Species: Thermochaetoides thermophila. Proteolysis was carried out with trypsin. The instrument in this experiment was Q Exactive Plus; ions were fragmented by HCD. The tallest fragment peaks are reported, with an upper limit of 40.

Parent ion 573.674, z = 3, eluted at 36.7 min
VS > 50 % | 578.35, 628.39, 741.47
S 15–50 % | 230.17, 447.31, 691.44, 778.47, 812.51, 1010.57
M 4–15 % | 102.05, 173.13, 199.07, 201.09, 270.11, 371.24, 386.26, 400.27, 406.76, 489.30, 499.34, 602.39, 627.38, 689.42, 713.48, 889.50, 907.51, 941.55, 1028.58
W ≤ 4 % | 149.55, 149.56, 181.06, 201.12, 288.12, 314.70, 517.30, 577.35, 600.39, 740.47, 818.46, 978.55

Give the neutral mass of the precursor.
The m/z less the proton mass (1.00728), all multiplied by 3, is 1718.000 Da.

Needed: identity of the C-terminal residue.
A, that is, alanine.

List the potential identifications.
(tmt)-GLVEIAESIMK(tmt)A, probability 99%

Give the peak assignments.
imm. E at 102.05, SI-CO internal at 173.13, AE internal at 201.09, SI internal at 201.12, whole tag at 230.17, AES-H2O internal at 270.11, AES internal at 288.12, b2 at 400.27, y2 at 447.31, MK(tmt) internal at 489.30, b3 at 499.34, y3 at 578.35, a4 at 600.39, IMK(tmt) internal at 602.39, b4 at 628.39, SIMK(tmt) internal at 689.42, y4 at 691.44, a5 at 713.48, b5 at 741.47, y5 at 778.47, b6 at 812.51, y6-H2O at 889.50, y6 at 907.51, b7 at 941.55, y7 at 978.55, b8-H2O at 1010.57, b8 at 1028.58

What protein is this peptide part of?
Aromatic-L-amino-acid decarboxylase-like protein (CTHT_0032830, G0S5G0, Chaetomium thermophilum), residues 494 to 505.

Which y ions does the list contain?
y2, y3, y4, y5, y6 and y7.

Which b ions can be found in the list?
b2, b3, b4, b5, b6, b7 and b8.

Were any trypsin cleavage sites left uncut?
1 in total, after K11.